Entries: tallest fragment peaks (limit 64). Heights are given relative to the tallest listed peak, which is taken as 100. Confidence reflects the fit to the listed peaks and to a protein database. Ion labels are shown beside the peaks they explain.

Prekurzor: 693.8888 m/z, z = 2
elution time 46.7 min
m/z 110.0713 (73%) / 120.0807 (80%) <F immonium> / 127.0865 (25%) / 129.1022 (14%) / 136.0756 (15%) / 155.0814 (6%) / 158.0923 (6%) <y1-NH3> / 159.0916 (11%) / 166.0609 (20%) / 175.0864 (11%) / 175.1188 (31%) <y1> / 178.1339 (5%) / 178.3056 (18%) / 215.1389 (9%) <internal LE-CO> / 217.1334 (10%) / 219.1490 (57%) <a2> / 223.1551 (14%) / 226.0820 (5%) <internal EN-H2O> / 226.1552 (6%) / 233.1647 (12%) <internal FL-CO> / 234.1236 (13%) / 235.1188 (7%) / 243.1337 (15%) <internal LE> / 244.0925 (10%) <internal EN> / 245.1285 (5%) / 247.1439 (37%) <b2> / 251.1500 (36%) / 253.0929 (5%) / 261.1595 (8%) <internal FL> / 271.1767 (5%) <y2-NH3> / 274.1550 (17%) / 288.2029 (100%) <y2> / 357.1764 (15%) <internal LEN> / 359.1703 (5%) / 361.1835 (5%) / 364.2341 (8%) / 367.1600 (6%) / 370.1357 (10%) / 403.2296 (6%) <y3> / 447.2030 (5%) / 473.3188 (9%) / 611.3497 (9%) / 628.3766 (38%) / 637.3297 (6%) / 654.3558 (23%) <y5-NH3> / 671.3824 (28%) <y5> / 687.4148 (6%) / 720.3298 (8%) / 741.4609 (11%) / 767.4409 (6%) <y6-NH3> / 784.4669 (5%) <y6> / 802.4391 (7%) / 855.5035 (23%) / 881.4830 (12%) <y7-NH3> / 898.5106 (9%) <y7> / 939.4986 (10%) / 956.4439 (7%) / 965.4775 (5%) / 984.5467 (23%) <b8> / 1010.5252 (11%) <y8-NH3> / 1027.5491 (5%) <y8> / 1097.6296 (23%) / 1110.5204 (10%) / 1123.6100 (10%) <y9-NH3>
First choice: VFLENLPK[Carbamyl]DIR (high)
Chemical formula: C63H103N17O18
Calculated monoisotopic mass: 1385.7667 Da
Matched intensity: 50%
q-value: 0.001

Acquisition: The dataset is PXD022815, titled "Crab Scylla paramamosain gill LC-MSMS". Sample source (organism): Scylla paramamosain. The protein sample was treated with trypsin for digestion. Run on Orbitrap Fusion Lumos, fragmented with HCD.